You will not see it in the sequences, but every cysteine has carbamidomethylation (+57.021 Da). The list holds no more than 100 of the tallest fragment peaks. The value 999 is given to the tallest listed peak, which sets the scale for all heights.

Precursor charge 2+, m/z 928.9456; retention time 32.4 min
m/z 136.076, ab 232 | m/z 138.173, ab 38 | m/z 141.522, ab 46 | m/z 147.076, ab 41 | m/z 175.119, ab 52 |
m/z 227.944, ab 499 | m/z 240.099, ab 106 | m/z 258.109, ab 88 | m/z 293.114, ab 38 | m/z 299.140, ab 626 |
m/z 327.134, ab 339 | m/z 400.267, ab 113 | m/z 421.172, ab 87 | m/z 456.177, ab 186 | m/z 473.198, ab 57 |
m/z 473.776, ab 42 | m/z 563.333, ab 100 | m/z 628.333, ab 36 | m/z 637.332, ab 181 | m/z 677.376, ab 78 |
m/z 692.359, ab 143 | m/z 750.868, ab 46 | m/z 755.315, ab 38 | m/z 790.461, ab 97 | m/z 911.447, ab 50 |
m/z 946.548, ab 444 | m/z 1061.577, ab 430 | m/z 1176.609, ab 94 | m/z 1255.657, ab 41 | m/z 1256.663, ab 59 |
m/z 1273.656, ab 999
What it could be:
1. YYEQPDN(deam)GVLNYPKR (0.99)
Elemental formula: C84H121N21O27 | Share of listed intensity explained: 85% | Bonds covered: 11 of 14 | Residues the ladder does not order: G8-V9, P13-K14
Assignments: 1273.656 -> y11+, 299.140 -> a2+, 946.548 -> y8+, 1061.577 -> y9+, 327.134 -> b2+, 136.076 -> Y immonium, 456.177 -> b3+, 637.332 -> y11++, 692.359 -> y12-H2O++, 400.267 -> y3+, 240.099 -> internal-EQ-H2O, 563.333 -> y4+, 790.461 -> y6+, 1176.609 -> y10+, 258.109 -> internal-EQ, 421.172 -> internal-YEQ, 677.376 -> y5+, 1256.663 -> y11-H2O+ isotope, 175.119 -> y1+, 473.776 -> y8++, 1255.657 -> y11-H2O+, 293.114 -> internal-YE, 628.333 -> y11-H2O++

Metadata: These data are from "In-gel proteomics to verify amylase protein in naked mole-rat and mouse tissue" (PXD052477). The study's record names Mus musculus and Heterocephalus glaber. Conditions of this sample: extract: in-gel tryptic digest. Proteolytic enzyme: trypsin. Instrument: Orbitrap Exploris 480 (fragmentation by HCD).